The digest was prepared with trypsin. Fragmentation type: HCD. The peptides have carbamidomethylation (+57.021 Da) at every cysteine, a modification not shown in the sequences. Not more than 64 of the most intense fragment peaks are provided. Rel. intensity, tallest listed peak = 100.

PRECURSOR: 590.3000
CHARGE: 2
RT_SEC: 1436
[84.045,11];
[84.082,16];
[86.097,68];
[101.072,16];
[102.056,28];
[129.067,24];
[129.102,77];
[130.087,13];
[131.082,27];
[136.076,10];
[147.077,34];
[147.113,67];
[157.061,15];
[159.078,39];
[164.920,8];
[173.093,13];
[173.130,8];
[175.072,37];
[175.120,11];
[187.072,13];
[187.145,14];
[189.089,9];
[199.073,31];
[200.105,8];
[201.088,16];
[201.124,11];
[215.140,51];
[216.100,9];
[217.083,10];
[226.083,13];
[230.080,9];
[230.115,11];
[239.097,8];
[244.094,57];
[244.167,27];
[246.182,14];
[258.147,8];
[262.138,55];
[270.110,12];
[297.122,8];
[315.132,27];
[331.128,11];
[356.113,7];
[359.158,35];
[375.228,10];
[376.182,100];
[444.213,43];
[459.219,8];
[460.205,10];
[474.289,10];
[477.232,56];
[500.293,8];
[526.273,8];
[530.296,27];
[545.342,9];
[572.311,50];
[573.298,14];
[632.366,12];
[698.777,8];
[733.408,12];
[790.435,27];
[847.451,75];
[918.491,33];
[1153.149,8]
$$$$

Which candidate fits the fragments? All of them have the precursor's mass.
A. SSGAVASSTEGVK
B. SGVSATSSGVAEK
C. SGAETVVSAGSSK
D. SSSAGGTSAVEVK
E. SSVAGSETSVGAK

(D)

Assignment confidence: probable
Annotation: 84.045 [E-H2O immonium], 84.082 [K-NH3 immonium], 102.056 [E immonium], 129.102 [y1-H2O], 130.087 [y1-NH3], 147.077 [a2], 147.113 [y1], 157.061 [b2-H2O], 175.072 [b2], 216.100 [internal SAG], 244.094 [b3-H2O], 246.182 [y2], 258.147 [internal SAV], 315.132 [b4-H2O], 375.228 [y3], 474.289 [y4], 632.366 [y6], 733.408 [y7], 790.435 [y8], 847.451 [y9], 918.491 [y10]